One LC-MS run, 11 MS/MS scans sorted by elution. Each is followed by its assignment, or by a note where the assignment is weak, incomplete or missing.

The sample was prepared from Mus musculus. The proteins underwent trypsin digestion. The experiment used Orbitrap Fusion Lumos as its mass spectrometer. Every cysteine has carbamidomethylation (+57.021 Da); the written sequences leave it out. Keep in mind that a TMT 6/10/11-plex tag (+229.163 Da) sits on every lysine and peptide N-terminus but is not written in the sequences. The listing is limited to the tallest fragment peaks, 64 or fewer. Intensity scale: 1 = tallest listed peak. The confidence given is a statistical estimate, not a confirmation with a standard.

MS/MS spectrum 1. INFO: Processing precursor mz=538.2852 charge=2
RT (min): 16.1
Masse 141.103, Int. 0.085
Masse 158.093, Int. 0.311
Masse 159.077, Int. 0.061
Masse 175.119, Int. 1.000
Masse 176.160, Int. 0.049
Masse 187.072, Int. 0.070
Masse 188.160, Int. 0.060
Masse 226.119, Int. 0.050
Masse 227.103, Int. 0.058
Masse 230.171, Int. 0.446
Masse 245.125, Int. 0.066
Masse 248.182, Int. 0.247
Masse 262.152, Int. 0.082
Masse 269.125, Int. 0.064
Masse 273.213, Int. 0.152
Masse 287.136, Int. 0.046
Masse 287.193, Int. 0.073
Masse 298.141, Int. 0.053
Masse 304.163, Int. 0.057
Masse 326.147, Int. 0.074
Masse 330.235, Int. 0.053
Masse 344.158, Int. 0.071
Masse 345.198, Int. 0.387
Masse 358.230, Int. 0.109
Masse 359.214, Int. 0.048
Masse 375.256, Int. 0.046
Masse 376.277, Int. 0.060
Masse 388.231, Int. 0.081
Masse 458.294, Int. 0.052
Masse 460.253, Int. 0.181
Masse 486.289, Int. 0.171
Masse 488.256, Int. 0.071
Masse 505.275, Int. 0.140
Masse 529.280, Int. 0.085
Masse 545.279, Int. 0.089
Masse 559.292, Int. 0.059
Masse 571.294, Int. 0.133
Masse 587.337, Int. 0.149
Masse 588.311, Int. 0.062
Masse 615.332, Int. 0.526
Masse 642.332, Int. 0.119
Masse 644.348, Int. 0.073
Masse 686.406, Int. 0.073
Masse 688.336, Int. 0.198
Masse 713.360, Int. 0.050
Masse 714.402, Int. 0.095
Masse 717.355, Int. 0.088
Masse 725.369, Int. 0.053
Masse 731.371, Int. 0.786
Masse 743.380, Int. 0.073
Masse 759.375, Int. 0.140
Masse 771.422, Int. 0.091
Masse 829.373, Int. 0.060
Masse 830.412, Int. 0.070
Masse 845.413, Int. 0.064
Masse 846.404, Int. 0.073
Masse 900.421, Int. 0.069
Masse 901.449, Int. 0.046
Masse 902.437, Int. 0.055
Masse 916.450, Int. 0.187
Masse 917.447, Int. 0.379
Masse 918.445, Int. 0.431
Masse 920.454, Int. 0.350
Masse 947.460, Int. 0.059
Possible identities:
1) DPEATASR [0.85]
Error: +4.6 ppm | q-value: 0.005
Explained peaks: 158.09 is y1-NH3; 175.12 is y1; 230.17 is whole tag; 245.13 is y2-NH3; 262.15 is y2; 298.14 is PEA internal; 345.20 is b1; 505.28 is y5; 529.28 is precursor-H2O^2; 571.29 is b3; 642.33 is b4; 713.36 is y7-H2O; 725.37 is b5-H2O; 731.37 is y7; 743.38 is b5; 901.45 is b7
Likely also present: GAQEVGER/2 at m/z 537.79, with 304.16 is y2; 358.23 is b2; 460.25 is y4; 486.29 is b3; 615.33 is b4; 714.40 is b5; 717.36 is y6; 771.42 is b6

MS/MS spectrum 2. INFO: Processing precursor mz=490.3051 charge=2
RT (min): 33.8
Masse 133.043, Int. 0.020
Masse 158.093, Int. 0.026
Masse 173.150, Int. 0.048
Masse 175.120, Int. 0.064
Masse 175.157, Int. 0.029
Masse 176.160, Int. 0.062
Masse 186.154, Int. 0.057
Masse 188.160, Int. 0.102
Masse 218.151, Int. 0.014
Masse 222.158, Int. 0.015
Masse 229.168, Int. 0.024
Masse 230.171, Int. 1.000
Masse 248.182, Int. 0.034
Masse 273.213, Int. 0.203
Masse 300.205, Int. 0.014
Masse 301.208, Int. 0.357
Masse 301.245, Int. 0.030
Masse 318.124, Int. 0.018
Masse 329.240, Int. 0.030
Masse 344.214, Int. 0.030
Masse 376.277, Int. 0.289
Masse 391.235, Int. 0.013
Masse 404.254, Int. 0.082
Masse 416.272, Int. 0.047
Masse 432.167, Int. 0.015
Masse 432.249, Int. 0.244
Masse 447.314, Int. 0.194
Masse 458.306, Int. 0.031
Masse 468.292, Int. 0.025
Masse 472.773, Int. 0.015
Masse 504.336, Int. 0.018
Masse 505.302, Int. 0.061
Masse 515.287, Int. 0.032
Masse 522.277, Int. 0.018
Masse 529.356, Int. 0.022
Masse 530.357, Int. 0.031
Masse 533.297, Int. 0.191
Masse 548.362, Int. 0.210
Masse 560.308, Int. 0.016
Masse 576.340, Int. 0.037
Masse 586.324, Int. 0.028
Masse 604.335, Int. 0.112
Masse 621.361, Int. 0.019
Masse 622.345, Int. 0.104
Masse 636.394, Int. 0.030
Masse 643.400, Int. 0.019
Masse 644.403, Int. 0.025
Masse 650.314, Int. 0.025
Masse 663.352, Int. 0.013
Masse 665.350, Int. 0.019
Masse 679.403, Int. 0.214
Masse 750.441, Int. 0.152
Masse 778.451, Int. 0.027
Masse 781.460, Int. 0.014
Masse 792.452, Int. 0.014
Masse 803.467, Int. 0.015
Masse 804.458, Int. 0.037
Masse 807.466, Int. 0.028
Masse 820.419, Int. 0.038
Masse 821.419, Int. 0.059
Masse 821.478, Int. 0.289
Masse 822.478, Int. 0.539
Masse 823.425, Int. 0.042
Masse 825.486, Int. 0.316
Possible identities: no peptide assigned

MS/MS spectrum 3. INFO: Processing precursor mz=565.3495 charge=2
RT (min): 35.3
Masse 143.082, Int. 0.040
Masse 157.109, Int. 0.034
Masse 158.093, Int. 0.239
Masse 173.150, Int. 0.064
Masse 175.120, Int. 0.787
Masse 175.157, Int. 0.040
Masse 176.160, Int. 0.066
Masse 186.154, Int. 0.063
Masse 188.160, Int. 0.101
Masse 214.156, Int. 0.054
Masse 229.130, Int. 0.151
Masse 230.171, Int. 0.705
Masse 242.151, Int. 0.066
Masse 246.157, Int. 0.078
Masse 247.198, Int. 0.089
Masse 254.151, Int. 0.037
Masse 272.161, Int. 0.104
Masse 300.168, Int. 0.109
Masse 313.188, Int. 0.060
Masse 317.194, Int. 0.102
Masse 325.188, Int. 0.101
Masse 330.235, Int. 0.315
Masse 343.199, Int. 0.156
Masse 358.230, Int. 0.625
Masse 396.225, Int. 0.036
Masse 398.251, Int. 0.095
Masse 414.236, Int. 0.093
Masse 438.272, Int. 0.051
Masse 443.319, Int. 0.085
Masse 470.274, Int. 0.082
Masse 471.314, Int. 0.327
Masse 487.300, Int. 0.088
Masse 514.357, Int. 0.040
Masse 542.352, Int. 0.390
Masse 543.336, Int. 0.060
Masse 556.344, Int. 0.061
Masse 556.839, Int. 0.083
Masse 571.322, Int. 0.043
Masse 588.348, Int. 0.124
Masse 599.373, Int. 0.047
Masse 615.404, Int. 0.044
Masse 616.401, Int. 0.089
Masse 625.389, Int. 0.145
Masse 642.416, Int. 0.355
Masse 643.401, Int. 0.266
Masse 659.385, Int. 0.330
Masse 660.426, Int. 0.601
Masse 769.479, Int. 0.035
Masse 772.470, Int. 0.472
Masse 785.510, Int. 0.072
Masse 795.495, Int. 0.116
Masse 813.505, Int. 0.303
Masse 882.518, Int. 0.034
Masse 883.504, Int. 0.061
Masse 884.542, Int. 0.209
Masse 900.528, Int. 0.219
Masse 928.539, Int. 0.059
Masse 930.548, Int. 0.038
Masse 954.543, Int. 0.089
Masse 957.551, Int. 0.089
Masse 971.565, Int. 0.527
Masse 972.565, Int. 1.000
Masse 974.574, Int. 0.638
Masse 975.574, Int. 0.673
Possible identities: no reliable match

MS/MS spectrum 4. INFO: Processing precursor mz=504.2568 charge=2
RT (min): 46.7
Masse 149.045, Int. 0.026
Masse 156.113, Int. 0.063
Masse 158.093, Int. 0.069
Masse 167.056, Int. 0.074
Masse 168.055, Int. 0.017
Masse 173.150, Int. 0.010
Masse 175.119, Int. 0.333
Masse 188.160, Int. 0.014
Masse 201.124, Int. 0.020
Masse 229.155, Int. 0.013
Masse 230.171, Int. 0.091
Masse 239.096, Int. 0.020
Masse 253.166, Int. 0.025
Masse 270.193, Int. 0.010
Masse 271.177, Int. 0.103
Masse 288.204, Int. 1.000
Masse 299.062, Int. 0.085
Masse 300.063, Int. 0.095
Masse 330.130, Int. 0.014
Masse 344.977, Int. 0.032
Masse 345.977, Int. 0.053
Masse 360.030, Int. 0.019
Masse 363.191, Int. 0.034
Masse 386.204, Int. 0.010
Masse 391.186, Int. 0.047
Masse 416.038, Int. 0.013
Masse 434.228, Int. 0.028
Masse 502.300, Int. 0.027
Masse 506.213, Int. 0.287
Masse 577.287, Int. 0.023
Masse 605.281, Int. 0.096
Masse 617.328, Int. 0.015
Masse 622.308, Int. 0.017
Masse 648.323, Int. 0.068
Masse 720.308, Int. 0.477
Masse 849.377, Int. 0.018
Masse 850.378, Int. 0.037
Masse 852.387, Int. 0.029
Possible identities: unassigned

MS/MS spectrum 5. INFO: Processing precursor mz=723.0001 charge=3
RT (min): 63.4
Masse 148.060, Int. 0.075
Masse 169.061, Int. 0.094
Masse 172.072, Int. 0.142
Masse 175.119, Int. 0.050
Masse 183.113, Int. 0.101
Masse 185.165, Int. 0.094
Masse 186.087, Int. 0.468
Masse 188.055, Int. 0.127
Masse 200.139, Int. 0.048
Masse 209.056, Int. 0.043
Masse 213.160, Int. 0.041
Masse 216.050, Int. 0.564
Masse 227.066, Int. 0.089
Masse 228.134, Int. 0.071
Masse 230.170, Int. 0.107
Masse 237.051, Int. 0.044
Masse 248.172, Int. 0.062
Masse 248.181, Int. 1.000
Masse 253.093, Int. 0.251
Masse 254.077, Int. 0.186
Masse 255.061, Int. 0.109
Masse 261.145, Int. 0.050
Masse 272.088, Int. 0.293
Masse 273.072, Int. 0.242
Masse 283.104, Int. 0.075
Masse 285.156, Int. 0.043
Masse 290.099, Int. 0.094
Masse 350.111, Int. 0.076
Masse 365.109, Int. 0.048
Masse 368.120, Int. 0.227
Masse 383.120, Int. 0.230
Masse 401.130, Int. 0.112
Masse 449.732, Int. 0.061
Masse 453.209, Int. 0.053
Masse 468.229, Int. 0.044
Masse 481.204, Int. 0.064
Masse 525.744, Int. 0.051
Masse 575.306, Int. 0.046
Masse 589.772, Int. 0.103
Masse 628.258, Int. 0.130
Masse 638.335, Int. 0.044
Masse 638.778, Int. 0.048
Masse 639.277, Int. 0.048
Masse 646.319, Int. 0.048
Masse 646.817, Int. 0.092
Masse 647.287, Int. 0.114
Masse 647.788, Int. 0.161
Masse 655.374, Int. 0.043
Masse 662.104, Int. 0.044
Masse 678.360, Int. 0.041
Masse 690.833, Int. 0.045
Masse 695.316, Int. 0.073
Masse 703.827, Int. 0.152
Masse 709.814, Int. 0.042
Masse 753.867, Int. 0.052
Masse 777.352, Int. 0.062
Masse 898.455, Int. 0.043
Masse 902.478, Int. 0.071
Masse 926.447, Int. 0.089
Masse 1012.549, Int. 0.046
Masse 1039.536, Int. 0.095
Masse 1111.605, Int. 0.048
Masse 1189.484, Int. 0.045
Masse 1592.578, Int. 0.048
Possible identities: not identified

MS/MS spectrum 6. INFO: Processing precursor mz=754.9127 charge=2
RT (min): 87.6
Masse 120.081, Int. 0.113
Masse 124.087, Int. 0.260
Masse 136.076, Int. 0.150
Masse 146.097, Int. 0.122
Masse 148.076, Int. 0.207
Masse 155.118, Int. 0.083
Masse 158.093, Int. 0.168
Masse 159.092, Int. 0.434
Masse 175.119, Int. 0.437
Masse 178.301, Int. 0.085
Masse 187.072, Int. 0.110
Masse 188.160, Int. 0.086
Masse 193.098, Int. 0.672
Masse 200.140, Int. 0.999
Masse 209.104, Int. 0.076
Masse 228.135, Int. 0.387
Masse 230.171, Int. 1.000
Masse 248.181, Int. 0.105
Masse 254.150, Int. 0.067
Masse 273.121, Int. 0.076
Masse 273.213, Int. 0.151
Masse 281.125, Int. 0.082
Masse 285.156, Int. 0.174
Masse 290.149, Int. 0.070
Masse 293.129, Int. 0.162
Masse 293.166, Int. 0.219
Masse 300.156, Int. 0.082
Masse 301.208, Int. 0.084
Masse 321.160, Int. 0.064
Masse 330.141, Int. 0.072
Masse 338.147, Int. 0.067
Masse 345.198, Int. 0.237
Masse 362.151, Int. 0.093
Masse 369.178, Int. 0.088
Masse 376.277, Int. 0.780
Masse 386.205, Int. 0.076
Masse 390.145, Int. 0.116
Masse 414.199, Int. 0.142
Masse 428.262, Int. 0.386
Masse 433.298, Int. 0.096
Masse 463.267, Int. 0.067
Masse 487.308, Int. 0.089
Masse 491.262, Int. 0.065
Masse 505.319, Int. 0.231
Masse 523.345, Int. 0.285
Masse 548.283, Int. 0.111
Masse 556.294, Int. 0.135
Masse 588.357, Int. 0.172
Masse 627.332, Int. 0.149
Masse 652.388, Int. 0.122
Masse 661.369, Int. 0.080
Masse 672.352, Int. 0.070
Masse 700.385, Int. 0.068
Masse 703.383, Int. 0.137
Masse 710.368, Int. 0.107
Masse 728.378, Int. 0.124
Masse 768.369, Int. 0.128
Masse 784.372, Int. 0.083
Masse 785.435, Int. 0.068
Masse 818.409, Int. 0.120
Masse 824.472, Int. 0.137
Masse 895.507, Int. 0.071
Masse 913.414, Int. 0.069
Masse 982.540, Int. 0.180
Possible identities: not identified

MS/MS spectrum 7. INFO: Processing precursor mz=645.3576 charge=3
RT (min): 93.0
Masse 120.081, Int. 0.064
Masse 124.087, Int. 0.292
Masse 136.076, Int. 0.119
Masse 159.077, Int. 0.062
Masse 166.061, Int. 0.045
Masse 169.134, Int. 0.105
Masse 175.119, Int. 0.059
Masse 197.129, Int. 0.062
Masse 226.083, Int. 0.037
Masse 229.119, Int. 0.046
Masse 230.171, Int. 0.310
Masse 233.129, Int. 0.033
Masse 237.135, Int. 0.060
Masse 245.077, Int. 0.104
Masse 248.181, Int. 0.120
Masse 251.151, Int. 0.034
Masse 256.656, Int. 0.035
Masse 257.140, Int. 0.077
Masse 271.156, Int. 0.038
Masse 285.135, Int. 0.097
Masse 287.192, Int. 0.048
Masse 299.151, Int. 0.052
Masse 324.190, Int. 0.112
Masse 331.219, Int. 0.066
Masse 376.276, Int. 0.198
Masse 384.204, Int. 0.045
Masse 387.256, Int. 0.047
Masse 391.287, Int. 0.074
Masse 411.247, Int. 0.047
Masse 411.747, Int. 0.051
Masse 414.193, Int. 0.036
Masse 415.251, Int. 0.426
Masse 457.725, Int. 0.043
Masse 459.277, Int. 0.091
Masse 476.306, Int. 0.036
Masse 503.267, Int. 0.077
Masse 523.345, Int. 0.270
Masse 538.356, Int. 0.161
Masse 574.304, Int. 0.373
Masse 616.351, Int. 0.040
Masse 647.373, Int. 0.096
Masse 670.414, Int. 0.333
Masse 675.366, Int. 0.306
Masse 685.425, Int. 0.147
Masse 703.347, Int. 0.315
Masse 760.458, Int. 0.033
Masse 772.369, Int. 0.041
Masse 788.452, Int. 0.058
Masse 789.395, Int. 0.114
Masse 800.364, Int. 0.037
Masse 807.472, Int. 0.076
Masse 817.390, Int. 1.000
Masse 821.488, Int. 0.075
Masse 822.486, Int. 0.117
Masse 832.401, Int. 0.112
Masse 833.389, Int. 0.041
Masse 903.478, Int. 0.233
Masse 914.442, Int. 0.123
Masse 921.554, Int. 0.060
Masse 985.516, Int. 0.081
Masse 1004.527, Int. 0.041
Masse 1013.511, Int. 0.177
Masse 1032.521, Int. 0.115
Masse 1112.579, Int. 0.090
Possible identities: no peptide assigned

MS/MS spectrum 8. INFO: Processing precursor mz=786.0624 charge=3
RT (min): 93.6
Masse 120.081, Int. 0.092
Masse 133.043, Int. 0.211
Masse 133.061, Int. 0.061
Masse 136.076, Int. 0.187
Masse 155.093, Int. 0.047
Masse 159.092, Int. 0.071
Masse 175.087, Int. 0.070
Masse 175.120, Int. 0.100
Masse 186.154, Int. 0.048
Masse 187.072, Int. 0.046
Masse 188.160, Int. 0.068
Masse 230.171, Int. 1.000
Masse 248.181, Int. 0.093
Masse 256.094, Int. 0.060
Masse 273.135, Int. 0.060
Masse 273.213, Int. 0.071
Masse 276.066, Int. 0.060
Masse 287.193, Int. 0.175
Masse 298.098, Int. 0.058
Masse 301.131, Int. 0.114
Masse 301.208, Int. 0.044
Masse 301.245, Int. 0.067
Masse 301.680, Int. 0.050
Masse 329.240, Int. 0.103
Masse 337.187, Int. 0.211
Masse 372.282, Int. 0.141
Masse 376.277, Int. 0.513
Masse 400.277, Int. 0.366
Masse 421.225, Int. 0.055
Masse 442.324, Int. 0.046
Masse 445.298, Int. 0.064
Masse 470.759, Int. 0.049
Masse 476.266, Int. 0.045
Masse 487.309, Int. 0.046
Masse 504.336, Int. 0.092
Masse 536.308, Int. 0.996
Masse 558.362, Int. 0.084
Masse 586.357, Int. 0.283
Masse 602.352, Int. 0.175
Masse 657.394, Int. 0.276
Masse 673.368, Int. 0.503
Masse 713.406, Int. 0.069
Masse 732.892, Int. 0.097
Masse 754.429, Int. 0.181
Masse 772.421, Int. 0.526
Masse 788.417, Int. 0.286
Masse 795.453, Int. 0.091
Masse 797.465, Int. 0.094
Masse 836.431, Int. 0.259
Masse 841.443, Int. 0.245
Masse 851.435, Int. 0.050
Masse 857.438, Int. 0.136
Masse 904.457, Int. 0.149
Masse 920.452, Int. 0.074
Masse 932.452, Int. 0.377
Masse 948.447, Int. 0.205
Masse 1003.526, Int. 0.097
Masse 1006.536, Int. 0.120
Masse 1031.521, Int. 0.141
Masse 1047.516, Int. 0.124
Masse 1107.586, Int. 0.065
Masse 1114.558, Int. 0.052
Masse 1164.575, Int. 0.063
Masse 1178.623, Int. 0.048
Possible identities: no confident match

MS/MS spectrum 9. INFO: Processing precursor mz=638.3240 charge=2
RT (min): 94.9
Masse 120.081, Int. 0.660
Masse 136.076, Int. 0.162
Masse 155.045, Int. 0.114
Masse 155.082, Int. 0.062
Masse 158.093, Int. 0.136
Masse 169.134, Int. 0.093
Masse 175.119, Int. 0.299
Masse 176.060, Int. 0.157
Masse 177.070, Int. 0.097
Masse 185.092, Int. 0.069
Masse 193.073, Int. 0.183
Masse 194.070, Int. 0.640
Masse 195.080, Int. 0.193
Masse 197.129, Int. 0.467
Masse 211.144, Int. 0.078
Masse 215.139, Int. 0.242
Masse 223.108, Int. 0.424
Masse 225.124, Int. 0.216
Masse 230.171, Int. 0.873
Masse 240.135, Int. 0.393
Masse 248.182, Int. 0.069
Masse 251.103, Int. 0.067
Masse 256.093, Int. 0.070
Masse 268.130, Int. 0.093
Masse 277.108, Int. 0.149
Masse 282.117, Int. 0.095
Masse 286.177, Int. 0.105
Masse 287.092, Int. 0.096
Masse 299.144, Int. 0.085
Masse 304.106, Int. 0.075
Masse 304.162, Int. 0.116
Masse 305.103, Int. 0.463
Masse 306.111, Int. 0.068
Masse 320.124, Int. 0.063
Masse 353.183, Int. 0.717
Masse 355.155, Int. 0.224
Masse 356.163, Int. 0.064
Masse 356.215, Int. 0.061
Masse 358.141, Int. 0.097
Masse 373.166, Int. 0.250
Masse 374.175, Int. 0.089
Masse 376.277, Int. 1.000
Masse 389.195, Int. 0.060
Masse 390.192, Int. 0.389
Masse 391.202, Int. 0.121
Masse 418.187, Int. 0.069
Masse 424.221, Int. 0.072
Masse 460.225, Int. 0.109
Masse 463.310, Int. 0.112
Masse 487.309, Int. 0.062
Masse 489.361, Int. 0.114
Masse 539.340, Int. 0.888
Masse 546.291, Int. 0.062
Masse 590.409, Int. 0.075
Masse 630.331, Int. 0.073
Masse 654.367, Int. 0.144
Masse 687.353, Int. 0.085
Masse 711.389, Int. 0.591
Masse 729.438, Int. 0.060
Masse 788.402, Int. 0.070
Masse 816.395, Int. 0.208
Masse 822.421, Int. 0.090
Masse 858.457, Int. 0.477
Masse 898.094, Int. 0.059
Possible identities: unidentified

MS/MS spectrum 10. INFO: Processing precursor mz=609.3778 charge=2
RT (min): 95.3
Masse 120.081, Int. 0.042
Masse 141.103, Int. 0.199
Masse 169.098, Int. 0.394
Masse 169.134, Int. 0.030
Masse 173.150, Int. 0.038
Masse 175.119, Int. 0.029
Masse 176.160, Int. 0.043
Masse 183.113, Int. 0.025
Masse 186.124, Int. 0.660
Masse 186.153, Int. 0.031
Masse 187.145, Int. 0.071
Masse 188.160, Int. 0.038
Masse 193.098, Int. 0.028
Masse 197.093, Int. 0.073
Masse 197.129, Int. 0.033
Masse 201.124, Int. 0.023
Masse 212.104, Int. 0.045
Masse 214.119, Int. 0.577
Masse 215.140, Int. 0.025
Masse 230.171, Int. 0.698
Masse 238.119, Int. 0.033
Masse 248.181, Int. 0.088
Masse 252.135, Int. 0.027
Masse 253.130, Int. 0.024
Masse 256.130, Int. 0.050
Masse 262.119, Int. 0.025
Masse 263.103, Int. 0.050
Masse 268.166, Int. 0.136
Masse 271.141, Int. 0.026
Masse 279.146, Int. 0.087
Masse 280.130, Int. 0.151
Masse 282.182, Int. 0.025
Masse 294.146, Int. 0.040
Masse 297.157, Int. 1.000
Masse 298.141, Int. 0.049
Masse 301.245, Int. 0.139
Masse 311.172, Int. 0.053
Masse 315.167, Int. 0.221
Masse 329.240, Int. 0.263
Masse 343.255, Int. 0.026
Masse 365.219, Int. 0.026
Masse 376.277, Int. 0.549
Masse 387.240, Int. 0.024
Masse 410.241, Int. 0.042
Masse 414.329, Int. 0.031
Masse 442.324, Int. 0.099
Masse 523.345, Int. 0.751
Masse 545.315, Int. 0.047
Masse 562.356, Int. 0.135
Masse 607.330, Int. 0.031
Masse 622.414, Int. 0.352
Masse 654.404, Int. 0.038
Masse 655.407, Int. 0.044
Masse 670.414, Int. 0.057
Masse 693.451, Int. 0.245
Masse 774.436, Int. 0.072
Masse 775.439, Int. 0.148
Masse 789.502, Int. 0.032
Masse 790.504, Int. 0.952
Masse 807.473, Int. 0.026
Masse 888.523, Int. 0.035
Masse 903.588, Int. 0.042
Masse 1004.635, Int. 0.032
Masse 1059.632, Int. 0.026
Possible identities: unknown

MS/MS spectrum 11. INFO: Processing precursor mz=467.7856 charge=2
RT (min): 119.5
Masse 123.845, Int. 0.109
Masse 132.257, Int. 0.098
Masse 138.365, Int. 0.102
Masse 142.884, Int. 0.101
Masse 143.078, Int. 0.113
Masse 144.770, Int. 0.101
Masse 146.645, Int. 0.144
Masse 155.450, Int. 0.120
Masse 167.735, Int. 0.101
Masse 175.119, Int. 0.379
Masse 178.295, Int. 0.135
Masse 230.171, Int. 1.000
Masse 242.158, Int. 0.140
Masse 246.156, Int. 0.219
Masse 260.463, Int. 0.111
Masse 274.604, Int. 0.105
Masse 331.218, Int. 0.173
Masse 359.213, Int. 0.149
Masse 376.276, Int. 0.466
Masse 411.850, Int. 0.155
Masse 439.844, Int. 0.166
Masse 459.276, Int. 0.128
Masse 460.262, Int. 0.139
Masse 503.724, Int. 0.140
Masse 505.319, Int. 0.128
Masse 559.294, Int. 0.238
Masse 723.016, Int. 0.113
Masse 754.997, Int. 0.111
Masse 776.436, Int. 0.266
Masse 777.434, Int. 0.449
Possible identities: no reliable match